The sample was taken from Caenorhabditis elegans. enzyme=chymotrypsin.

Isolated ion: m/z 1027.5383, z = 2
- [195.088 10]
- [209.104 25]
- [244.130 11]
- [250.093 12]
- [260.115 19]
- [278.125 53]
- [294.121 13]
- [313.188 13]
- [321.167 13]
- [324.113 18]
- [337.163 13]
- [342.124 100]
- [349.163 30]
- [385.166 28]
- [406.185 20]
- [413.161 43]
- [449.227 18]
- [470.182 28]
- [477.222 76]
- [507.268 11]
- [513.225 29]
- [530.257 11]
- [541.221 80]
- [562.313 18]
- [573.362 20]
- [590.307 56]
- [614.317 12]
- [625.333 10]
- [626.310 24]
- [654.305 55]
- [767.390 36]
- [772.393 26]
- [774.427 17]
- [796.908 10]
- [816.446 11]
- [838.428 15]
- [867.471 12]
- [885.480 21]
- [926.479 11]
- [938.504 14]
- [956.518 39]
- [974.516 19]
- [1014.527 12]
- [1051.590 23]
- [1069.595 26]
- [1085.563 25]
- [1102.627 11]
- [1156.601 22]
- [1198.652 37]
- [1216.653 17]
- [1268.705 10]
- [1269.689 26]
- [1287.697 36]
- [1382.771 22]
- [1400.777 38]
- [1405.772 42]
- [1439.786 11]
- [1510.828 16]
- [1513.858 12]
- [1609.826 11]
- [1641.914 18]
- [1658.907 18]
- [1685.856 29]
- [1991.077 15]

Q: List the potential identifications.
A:
- M[Oxidation]GHAGAIIAGGKGTAGDKIEAL | firm, 99%

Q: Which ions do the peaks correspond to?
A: 342.124 (b3), 541.221 (b6), 477.222 (b6-64), 590.307 (b7-64), 654.305 (b7), 278.125 (b3-64), 413.161 (b4), 956.518 (y10-18), 1400.777 (y15), 1198.652 (y13-18), 767.390 (b8), 1287.697 (y14), 349.163 (b4-64), 513.225 (a6), 385.166 (a4), 470.182 (b5), 1269.689 (y14-18), 209.104 (int. HA), 626.310 (a7), 1382.771 (y15-18), 573.362 (y5), 406.185 (b5-64), 974.516 (y10), 1658.907 (b19-64), 324.113 (b3-18), 1641.914 (y18), 774.427 (b9-64), 1216.653 (y13), 838.428 (b9), 337.163 (int. HAGA), 313.188 (int. AGAI), 1513.858 (y16), 244.130 (int. DK), 816.446 (y8), 1609.826 (b18), 1102.627 (y11), 926.479 (b20(2+)), 195.088 (int. GH), 796.908 (b18-17(2+))

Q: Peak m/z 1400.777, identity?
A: The identity of the m/z 1400.777 peak is y15: the last 15 residues (IAGGKGTAGDKIEAL), charge 1+.

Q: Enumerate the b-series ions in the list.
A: b3, b4, b5, b6, b7, b8, b9, b18 and b20.